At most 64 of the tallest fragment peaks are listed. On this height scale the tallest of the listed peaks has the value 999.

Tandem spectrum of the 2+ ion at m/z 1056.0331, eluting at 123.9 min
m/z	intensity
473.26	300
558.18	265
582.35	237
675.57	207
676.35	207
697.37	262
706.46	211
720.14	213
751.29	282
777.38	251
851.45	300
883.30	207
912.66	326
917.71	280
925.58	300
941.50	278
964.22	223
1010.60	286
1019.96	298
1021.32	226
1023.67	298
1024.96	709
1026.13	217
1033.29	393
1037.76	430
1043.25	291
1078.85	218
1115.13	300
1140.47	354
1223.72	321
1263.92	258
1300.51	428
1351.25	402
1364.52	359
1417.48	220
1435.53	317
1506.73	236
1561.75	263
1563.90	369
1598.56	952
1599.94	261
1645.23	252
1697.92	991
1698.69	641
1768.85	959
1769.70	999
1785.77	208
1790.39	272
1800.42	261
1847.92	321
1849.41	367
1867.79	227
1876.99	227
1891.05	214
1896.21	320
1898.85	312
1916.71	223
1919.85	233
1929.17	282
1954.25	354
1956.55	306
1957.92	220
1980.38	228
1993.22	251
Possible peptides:
* ITNLAPMEFPSYAYVAPIN	fairly confident, 85%
* another sequence or form	doubtful, 15%
Modifications: none; Chemical formula: C99H147N21O28S; Mass error: +3.4 ppm; Cleavages seen: 5 of 18; Measured neutral mass: 2110.052 Da; Order taken from the database: I1-A5, P6-Y12, Y14-V15, P17-N19
Ions assigned: a6 = 582.35, y6 = 676.35, b12 = 1364.52, b13-H2O = 1417.48, b13 = 1435.53, y14 = 1598.56, b15 = 1697.92, b16 = 1768.85, b16+i = 1769.70

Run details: Organism of origin: Amphora coffeiformis. The sample: material: adhesive trail material. The proteins were cleaved with trypsin. Low-resolution MS/MS; allow 0.5 m/z on fragment masses.